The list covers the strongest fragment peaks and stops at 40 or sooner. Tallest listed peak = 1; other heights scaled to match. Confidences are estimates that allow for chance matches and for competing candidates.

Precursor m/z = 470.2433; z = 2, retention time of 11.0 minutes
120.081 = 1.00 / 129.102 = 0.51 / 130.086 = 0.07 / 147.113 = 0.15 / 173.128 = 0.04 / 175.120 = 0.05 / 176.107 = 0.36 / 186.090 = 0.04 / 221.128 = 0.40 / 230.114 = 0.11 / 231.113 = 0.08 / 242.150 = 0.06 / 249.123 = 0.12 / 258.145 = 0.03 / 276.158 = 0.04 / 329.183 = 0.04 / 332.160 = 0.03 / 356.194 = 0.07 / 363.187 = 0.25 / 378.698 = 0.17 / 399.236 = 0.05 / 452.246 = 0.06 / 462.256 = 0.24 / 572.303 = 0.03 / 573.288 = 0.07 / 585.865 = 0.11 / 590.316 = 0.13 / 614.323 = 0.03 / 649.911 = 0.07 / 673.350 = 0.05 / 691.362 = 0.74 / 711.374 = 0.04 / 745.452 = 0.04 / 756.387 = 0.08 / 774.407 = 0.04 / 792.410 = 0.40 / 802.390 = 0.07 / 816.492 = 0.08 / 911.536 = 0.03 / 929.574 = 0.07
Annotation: 120.081 is F immonium, 129.102 is y1-H2O, 130.086 is y1-NH3, 147.113 is y1, 221.128 is a2, 230.114 is int TQ, 231.113 is b2-H2O, 249.123 is b2, 258.145 is y2-H2O, 276.158 is y2, 329.183 is int TQV, 332.160 is b3-H2O, 363.187 is y3, 462.256 is y4, 572.303 is y5-H2O, 573.288 is y5-NH3, 590.316 is y5, 673.350 is y6-H2O, 691.362 is y6, 774.407 is y7-H2O, 792.410 is y7
Possible identities:
#1 FTTQVSEK (99%)
Modified residues: none | Formula: C41H66N10O15 | Calculated monoisotopic mass: 938.4709 Da | Mass error: +1.2 ppm | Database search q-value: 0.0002 | Protein: Uncharacterized protein (Amuc_1099, B2UR40) | Protein positions: 39-46 | Protein's organism: Akkermansia muciniphila | Observed mass: 938.472 Da | Residues whose order the peaks leave open: none

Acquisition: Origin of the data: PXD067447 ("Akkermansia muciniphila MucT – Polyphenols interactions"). Sample origin: Akkermansia muciniphila ATCC BAA-835. The proteins underwent trypsin digestion. Fragmentation by HCD; spectra measured on Orbitrap Exploris 480.